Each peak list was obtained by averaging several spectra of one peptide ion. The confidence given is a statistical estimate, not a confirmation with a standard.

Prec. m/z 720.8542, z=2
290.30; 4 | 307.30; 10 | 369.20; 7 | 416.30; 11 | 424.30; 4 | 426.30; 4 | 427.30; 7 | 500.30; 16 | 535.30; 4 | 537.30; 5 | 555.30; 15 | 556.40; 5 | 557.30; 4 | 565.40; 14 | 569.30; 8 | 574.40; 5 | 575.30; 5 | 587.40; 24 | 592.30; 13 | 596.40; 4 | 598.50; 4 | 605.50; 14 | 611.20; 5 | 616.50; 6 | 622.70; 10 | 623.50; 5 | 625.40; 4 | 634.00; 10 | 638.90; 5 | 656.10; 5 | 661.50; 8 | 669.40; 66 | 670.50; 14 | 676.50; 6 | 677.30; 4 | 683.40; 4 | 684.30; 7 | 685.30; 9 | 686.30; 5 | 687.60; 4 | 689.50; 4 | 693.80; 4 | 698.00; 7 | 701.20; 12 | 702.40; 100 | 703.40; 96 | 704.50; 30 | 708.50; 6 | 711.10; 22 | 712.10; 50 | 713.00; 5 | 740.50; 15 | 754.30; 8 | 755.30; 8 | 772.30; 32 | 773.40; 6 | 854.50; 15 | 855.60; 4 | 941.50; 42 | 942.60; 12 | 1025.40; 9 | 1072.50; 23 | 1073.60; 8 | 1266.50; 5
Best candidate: SSGHMSNAPGVQIR, 0.99
Source protein: Phosphatidylcholine-sterol acyltransferase (Lcat, P18424); Residues: 110-123; Species: Rattus norvegicus
What each peak is: 369.20 b4 | 416.30 y3 | 500.30 b5 | 555.30 y5-NH3 | 556.40 y5-NH3 isotope | 569.30 b6-H2O | 587.40 b6 | 605.50 y11++ | 634.00 y12++ or b13++ | 669.40 y6 | 670.50 y6 isotope | 683.40 b7-H2O | 684.30 b7-NH3 | 701.20 b7 | 712.10 p-H2O++ | 740.50 y7 | 754.30 b8-H2O | 772.30 b8 | 773.40 b8 isotope | 854.50 y8 | 855.60 y8 isotope | 941.50 y9 | 942.60 y9 isotope | 1025.40 b11 | 1072.50 y10 | 1073.60 y10 isotope

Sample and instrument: The specimen is from Rattus norvegicus. Acquired with CID fragmentation. The fragment scans are low resolution (about ±0.5 m/z).